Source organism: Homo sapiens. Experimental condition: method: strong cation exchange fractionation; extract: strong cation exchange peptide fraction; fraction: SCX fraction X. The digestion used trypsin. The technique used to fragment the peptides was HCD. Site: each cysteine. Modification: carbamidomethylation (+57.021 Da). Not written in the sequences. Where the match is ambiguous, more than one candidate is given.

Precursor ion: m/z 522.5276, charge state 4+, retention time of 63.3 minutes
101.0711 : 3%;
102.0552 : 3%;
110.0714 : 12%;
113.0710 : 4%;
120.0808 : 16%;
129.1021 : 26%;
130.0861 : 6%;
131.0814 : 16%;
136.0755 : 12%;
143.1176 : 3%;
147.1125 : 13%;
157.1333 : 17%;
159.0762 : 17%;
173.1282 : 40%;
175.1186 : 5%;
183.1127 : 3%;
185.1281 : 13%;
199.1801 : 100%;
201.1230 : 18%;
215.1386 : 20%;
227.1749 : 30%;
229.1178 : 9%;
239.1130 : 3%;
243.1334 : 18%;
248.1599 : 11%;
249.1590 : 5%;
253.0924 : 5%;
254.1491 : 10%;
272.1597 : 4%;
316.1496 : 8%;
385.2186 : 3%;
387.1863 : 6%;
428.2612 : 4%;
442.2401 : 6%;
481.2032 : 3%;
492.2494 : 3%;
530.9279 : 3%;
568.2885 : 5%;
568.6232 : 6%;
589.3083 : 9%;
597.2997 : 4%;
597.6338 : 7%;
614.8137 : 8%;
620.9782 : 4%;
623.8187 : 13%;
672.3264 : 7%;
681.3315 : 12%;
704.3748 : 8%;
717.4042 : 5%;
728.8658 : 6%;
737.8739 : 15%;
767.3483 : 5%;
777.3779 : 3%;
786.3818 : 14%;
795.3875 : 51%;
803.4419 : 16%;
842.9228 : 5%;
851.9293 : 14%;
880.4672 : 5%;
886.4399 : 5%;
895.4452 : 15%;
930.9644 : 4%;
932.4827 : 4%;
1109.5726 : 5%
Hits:
- LLASIDIDHTQYKFGHTK (0.99)
PTMs: none
Molecular formula: C95H147N25O28
Monoisotopic mass: 2086.0847 Da
Mass error: -1.6 ppm
Explained intensity: 82%
Observed mass: 2086.081 Da
Order taken from the database: S4-I5, T10-Q11
Labelled peaks: 147.1125 y1, 248.1599 y2, 385.2186 y3, 442.2401 y4, 589.3083 y5, 717.4042 y6, 880.4672 y7, 1109.5726 y9, 623.8187 y10^2, 681.3315 y11^2, 737.8739 y12^2, 492.2494 y12^3, 795.3875 y13^2, 895.4452 y15^2, 597.2997 y15^3, 930.9644 y16^2, 620.9782 y16^3, 227.1749 b2, 129.1021 y1-H2O, 130.0861 y1-NH3, 614.8137 y10-H2O^2, 672.3264 y11-H2O^2, 728.8658 y12-H2O^2, 786.3818 y13-H2O^2, 886.4399 y15-H2O^2, 199.1801 a2, 131.0814 int AS-CO, 157.1333 int LA-CO, 159.0762 int AS, 173.1282 int SI-CO, 183.1127 int SI-H2O, 185.1281 int LA, 201.1230 int SI, 229.1178 int ID, 239.1130 int HT, 253.0924 int DH, 254.1491 int LAS-H2O, 272.1597 int LAS, 316.1496 int SID, 387.1863 int ASID, 481.2032 int DIDH, 101.0711 immonium Q, 110.0714 immonium H, 120.0808 immonium F, 136.0755 immonium Y, 597.6338 y15^3 isotope